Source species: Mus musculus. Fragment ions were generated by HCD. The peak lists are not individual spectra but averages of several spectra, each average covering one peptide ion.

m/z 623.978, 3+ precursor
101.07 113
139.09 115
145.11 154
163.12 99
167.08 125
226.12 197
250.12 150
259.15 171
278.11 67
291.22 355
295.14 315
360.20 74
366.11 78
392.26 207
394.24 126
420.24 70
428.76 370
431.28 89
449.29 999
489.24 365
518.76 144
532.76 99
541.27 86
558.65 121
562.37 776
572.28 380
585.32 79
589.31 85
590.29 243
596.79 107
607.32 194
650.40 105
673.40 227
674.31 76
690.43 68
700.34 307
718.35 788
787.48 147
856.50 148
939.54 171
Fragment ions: {"y1": 291.22, "y2": 392.26, "y3": 449.29, "y4": 562.37, "y5": 690.43, "y6": 787.48, "y6++": 394.24, "b1": 259.15, "b2": 360.20, "b3": 489.24, "b4": 590.29, "b5": 718.35, "y3-H2O": 431.28, "y5-NH3": 673.40, "y7-H3PO4": 856.50, "y7-H3PO4++": 428.76, "b4-H2O": 572.28, "b5-H2O": 700.34, "int. QP": 226.12, "int. PTS(ph)": 366.11, "Imm-Q": 101.07, "intact tag": 145.11}
Candidate peptides: {"(itraq4)-NTETQPTS(ph)PQLGTK(itraq4)": "95%"}
Modifications: an iTRAQ 4-plex tag on the N-terminus, phosphorylation on S8 and an iTRAQ 4-plex tag on K14
Monoisotopic mass: 1868.9125 Da
Order not fixed by the main ion series: P6-S8